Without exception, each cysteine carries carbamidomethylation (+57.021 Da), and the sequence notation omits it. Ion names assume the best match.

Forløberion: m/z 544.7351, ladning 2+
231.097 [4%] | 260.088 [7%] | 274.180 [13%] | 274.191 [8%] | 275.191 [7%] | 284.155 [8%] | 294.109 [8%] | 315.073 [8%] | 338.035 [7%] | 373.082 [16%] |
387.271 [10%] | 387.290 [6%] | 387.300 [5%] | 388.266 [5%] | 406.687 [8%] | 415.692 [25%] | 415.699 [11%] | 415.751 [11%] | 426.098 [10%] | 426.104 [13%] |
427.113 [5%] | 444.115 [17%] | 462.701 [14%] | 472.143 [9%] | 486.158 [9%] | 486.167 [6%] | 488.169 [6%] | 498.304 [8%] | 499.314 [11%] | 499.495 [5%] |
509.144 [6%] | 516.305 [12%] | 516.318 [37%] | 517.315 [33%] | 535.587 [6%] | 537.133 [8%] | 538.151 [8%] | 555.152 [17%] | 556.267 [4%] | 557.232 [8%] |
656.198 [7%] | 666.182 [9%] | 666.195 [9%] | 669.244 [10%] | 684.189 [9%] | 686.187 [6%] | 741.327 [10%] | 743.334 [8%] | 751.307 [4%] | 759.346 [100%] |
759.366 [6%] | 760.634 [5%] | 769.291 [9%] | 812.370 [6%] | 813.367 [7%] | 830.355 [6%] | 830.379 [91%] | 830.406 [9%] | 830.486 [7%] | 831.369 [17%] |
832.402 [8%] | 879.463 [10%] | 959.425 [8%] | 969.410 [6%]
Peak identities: y2 +VR at 274.191 | y3 +L at 387.271 | y4 +E at 516.318 | y5 +Y(ph) at 759.346 | y6 +A at 830.379 | y6^2 at 415.692 | y7 +E at 959.425 | y4-H2O at 498.304 | y5-H2O at 741.327 | y6-H2O at 812.370 | y6-NH3 at 813.367 | y6-H2O^2 at 406.687 | b4-H2O at 555.152 | b5-H2O at 684.189 | a2 at 231.097 | int AY(ph) at 315.073 | int Y(ph)E at 373.082 | int EAY(ph)-H2O at 426.104 | int EAY(ph) at 444.115 | int Y(ph)EL at 486.167
Peptide matches:
* EEAY(ph)ELVR | near certain, 99%
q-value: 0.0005
Protein match: N-alpha-acetyltransferase 15, NatA auxiliary subunit (NAA15, Q9BXJ9)
Position in protein: 63-70
Taxon: Homo sapiens
Precursor neutral mass: 1087.456 Da
Order not fixed by the main ion series: V7-R8

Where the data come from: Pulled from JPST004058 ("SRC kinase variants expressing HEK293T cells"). Sample: Homo sapiens. Sample conditions: strain: HEK293T; material: cell lysate; extract: TiO2 phosphopeptide enrichment. Digestion enzyme: trypsin.